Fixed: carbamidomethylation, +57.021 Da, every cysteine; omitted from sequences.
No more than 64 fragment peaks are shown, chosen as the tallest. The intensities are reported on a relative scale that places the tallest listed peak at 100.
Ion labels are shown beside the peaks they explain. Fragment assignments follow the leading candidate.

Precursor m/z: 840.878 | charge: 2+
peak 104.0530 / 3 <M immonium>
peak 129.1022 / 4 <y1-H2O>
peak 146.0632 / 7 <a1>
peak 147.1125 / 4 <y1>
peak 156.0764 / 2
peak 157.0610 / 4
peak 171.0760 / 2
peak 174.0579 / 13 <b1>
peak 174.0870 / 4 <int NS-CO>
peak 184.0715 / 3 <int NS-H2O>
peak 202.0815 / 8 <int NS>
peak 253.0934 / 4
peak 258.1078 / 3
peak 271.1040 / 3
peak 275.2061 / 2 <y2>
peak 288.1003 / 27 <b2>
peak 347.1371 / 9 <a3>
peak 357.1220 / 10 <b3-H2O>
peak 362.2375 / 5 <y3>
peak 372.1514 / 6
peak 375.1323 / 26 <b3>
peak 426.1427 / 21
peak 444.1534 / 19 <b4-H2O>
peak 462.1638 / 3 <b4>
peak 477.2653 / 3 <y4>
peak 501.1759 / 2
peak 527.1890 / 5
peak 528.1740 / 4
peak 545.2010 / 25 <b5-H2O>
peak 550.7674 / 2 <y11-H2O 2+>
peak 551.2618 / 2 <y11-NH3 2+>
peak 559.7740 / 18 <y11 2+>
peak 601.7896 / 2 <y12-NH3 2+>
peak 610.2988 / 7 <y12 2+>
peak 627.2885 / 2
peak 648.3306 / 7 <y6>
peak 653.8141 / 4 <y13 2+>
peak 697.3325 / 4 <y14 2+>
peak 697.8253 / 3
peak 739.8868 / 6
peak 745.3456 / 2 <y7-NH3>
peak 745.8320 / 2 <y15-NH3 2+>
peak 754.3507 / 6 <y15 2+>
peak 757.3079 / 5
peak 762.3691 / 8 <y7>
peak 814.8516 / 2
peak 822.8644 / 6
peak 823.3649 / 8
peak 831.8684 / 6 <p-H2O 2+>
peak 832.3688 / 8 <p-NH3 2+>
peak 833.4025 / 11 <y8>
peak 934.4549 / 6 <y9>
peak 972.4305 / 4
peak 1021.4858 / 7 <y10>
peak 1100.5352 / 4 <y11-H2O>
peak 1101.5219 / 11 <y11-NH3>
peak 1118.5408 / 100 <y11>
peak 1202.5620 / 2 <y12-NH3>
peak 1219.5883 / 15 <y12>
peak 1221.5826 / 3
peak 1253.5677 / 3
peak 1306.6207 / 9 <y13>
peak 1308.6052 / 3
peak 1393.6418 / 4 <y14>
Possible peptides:
  [Acetyl]-MNSSTPSTANGNDSKK (0.99)
Molecular formula: C65H109N21O29S | Explained intensity: 81% | Residues the ladder does not order: G11-N12

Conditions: The sample was sourced from Homo sapiens. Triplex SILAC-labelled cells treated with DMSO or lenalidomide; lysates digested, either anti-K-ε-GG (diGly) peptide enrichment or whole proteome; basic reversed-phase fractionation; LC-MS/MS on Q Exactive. Recorded for this sample: extract: whole proteome; method: triplex SILAC (light/medium/heavy), basic reversed-phase fractionation, Q Exactive; silac mix: light lenalidomide 1 uM, medium lenalidomide 10 uM, heavy DMSO; fraction: 08. Fragmentation was carried out by HCD.